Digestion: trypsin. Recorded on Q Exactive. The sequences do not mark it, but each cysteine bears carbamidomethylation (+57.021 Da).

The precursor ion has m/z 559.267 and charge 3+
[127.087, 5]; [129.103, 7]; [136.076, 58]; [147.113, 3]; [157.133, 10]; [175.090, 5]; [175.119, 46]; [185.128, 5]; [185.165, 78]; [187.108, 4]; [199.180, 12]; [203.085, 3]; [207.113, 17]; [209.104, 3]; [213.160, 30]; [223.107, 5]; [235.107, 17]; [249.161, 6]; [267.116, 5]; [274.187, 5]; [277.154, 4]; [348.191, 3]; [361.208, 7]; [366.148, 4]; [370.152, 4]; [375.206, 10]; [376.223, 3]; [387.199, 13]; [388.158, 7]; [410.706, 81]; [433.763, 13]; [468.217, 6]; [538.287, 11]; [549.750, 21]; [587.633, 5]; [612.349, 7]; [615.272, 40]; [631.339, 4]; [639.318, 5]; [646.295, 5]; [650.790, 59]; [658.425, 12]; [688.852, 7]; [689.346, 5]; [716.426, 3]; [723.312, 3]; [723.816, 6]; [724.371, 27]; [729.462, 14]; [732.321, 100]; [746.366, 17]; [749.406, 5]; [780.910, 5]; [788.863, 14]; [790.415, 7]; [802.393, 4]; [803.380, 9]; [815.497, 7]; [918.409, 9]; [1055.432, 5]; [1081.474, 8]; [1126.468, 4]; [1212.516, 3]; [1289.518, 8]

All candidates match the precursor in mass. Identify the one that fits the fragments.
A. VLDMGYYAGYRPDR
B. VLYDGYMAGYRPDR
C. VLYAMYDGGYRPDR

Choice C (VLYAMYDGGYRPDR). How many b and y ions match? 5 for A, 7 for B and 11 for C.

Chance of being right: 99%
Fragment assignments: 136.076 -> imm(Y) | 175.090 -> internal AM-CO | 175.119 -> y1 | 185.165 -> a2 | 203.085 -> internal AM | 207.113 -> internal YA-CO | 213.160 -> b2 | 235.107 -> internal YA | 249.161 -> internal LY-CO | 277.154 -> internal LY | 348.191 -> internal LYA | 366.148 -> internal YAM | 376.223 -> b3 | 387.199 -> y3 | 410.706 -> y7(2+) | 468.217 -> y8(2+) | 549.750 -> y9(2+) | 615.272 -> y10(2+) | 650.790 -> y11(2+) | 723.312 -> y12-H2O(2+) | 723.816 -> y12-H2O(2+) isotope | 732.321 -> y12(2+) | 788.863 -> y13(2+) | 802.393 -> y7-H2O | 803.380 -> y7-NH3 | 918.409 -> y8-NH3 | 1081.474 -> y9-NH3 | 1212.516 -> y10-NH3